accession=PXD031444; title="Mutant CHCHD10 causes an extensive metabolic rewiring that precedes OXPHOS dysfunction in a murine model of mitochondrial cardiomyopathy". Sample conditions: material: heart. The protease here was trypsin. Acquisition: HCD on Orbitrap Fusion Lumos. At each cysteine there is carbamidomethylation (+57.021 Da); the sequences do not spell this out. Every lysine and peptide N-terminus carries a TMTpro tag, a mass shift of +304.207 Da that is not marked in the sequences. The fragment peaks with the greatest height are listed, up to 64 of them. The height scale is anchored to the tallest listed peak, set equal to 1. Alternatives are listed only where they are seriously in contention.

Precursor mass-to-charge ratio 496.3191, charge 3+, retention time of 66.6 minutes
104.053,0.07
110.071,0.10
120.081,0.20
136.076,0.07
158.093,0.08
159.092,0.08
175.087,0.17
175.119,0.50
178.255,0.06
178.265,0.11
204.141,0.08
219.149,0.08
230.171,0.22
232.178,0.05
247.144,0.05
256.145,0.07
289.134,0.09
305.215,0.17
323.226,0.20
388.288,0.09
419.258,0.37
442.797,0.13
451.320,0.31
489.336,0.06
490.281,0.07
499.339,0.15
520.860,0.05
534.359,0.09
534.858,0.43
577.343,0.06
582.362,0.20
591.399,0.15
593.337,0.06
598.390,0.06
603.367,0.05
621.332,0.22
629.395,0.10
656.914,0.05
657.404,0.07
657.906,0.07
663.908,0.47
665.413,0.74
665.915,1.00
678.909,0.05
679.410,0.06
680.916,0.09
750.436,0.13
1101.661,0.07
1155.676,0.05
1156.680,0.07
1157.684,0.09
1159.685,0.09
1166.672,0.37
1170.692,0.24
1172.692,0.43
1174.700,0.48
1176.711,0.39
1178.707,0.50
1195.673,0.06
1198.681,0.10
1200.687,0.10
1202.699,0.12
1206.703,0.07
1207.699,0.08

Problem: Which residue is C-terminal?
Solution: Arginine [R].

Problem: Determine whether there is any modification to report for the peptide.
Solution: Nope.

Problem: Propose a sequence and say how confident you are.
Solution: KFLALMR
Match confidence: 0.99

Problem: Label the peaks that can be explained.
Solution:
175.12 → y1+
490.28 → y4+
603.37 → y5+
750.44 → y6+
442.80 → b2++
499.34 → b3++
534.86 → b4++
591.40 → b5++
656.91 → b6++
158.09 → y1-NH3+
289.13 → y2-NH3+
104.05 → imm(M)
120.08 → imm(F)
305.22 → whole tag